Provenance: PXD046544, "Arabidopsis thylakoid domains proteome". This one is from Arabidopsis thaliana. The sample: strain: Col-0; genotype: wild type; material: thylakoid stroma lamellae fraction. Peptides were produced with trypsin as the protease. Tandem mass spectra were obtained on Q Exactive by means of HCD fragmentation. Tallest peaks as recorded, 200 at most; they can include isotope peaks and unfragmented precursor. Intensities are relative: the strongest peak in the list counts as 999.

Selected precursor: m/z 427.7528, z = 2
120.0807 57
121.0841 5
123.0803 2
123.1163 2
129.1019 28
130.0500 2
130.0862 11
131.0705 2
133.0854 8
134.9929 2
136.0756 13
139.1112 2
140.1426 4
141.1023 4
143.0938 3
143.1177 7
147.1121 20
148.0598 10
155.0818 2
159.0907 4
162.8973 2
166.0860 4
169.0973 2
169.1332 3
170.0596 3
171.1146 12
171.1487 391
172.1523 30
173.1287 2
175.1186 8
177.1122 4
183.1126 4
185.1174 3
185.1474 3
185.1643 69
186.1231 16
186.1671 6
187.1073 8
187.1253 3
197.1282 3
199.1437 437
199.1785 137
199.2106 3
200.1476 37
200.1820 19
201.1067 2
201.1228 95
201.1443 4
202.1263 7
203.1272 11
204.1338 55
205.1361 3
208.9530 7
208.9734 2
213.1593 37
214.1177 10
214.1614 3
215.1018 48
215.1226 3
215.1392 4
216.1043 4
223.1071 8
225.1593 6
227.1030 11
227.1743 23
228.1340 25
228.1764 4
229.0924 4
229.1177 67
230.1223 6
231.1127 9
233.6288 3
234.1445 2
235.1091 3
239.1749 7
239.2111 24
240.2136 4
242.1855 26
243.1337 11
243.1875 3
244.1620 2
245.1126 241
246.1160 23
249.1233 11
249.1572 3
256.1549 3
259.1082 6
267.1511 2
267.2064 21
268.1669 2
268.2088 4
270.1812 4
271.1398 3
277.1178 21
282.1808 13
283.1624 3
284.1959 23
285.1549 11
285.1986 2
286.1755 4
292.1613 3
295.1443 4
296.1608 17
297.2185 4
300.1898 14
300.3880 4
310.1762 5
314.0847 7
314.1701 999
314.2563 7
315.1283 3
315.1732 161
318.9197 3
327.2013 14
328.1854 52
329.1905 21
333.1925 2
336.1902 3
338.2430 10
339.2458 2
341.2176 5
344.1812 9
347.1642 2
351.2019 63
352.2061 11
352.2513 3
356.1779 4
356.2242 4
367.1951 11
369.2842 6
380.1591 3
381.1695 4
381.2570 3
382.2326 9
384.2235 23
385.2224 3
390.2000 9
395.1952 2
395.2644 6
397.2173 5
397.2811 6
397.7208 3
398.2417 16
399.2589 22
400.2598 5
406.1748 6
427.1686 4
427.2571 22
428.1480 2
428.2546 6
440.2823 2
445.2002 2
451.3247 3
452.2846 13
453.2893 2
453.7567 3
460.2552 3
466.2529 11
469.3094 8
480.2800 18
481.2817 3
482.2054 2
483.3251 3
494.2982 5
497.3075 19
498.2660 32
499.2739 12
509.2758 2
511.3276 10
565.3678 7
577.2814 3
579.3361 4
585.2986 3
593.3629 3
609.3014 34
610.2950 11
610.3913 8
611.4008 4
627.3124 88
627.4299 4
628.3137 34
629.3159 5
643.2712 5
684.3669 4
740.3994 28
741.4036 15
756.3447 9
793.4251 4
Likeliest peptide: none found